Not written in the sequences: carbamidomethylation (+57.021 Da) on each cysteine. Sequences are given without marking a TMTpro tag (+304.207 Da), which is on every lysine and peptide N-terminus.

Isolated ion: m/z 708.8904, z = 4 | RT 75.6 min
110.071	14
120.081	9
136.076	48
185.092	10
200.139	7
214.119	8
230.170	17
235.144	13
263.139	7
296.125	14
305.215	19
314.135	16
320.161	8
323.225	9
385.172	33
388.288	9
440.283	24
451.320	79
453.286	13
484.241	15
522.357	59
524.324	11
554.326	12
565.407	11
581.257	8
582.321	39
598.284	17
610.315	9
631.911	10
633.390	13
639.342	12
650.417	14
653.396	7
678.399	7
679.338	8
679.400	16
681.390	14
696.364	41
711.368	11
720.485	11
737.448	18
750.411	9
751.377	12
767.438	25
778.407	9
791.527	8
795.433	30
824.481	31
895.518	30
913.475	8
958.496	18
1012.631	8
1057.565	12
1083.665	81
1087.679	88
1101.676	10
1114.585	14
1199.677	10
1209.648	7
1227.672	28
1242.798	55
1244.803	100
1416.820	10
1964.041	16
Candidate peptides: {"NYGGVYVGLPSEAVNIASSQAK": 0.99}
PTMs: only the fixed ones; Molecular formula: C114[13C]14H204N28[15N]4O39; Calculated mass: 2831.5315 Da; Precursor mass error: +0.4 ppm; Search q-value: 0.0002; Order not shown by the fragments: N1-Y2, P10-I16
Identified fragments: y(1) = 451.320 | y(2) = 522.357 | y(3) = 650.417 | y(4) = 737.448 | y(5) = 824.481 | y(6) = 895.518 | b(2) = 582.321 | b(3) = 639.342 | b(4) = 696.364 | b(5) = 795.433 | b(6) = 958.496 | b(7) = 1057.565 | b(8) = 1114.585 | b(9) = 1227.672 | y(3)-NH3 = 633.390 | b(4)-NH3 = 679.338 | b(5)-NH3 = 778.407 | a(2) = 554.326 | a(5) = 767.438 | a(9) = 1199.677 | internal GGV = 214.119 | internal PSE-H2O = 296.125 | internal PSE = 314.135 | internal GVY = 320.161 | internal PSEA = 385.172 | internal PSEAV = 484.241 | internal PSEAVN = 598.284 | immonium Y = 136.076 | cleaved tag = 305.215

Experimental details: The sample was taken from Rattus norvegicus. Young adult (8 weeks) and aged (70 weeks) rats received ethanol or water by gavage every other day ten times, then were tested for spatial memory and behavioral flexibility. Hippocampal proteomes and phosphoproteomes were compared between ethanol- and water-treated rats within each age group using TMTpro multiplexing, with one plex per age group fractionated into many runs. Conditions of this sample: material: hippocampus; time: young adult (8 weeks old at start); tmt mix: ethanol gavage and water gavage rats; fraction: 10. Protein cleavage by trypsin. Spectra were acquired on Q Exactive HF.